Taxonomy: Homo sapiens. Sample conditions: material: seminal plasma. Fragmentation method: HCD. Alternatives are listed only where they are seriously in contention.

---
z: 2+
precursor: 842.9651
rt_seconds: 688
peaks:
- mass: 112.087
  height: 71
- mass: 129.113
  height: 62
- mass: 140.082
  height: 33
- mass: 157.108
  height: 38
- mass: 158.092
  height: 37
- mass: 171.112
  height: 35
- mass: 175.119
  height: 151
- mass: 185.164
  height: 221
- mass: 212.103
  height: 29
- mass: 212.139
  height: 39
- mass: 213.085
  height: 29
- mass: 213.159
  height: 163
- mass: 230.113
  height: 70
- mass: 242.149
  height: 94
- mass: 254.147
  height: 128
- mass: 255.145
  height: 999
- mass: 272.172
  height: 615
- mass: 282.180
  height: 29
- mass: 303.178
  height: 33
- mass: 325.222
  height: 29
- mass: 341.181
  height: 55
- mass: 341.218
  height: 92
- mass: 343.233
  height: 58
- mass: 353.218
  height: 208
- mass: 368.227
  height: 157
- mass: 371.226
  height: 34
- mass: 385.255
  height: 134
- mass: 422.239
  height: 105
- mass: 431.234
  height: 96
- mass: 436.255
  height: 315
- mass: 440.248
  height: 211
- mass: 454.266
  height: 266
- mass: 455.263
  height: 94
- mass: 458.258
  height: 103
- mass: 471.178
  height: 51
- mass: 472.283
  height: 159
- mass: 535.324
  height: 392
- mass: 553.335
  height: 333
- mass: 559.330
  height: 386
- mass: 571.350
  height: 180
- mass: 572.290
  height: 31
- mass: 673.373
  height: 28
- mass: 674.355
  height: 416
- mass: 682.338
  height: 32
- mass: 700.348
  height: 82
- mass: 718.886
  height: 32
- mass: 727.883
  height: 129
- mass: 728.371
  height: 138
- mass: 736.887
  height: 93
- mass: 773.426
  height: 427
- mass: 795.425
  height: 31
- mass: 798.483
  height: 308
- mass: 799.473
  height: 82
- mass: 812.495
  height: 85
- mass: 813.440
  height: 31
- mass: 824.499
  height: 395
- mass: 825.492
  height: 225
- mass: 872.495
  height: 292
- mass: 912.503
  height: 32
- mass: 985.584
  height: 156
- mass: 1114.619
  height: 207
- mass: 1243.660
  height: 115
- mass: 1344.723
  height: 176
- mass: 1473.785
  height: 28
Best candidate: VLQTEELVVN[+0.9840]KQQR
Conf.: 99%
Close rivals: none in contention
Formula: C72H125N21O25
Mass error: +0.1 ppm
Taxon: Homo sapiens
Neutral mass: 1683.916 Da
Fragment annotation:
- immonium R-NH3, 112.09
- immonium R, 129.11
- y1-H2O, 157.11
- y1-NH3, 158.09
- y1, 175.12
- a2, 185.16
- b2, 213.16
- y2, 303.18
- b3, 341.22
- y3, 431.23
- y4, 559.33
- y5, 674.36
- b6-H2O, 682.34
- b6, 700.35
- y12-H2O++, 727.88
- y12-NH3++, 728.37
- y12++, 736.89
- y6, 773.43
- b7-H2O, 795.43
- b7, 813.44
- y7, 872.50
- b8, 912.50
- y8, 985.58
- y9, 1114.62
- y10, 1243.66
- y11, 1344.72